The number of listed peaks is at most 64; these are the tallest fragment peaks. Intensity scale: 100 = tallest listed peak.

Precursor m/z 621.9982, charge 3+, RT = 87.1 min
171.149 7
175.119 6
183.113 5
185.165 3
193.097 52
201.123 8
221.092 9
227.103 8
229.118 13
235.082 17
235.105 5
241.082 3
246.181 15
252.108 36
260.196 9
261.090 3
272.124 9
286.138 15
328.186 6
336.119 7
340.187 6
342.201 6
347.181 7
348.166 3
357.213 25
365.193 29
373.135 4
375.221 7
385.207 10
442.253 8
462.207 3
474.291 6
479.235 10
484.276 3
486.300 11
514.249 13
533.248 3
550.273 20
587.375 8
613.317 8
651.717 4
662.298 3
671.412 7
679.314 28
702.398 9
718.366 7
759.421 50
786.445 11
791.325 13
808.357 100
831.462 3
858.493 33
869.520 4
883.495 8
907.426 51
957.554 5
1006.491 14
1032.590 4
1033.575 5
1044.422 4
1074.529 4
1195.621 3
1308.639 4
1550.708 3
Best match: NHINAEEVVVGDLVEVK [0.99]
Mass error: -0.5 ppm
Observed mass: 1862.973 Da
Fragment ions:
171.149 7 unknown
175.119 6 unknown
183.113 5 unknown
185.165 3 unknown
193.097 52 unknown
201.123 8 internal EV-CO
221.092 9 unknown
227.103 8 unknown
229.118 13 internal EV
235.082 17 b2-NH3
235.105 5 unknown
241.082 3 unknown
246.181 15 y2
252.108 36 b2
260.196 9 unknown
261.090 3 unknown
272.124 9 internal VGD
286.138 15 internal GDL
328.186 6 internal EVV
336.119 7 unknown
340.187 6 unknown
342.201 6 internal LVE
347.181 7 b3-H2O
348.166 3 b3-NH3
357.213 25 y3-H2O
365.193 29 b3
373.135 4 unknown
375.221 7 y3
385.207 10 internal VGDL
442.253 8 unknown
462.207 3 b4-NH3
474.291 6 y4
479.235 10 b4
484.276 3 unknown
486.300 11 unknown
514.249 13 unknown
533.248 3 b5-NH3
550.273 20 b5
587.375 8 y5
613.317 8 unknown
651.717 4 unknown
662.298 3 unknown
671.412 7 unknown
679.314 28 b6
702.398 9 y6
718.366 7 unknown
759.421 50 y7
786.445 11 unknown
791.325 13 b7-NH3
808.357 100 b7
831.462 3 unknown
858.493 33 y8
869.520 4 unknown
883.495 8 unknown
907.426 51 b8
957.554 5 y9
1006.491 14 b9
1032.590 4 unknown
1033.575 5 unknown
1044.422 4 unknown
1074.529 4 unknown
1195.621 3 unknown
1308.639 4 unknown
1550.708 3 unknown

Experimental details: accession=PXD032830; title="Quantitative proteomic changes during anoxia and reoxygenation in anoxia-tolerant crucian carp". Recorded for this sample: organism: Carassius carassius. Digestion was done with trypsin. Run on Q Exactive.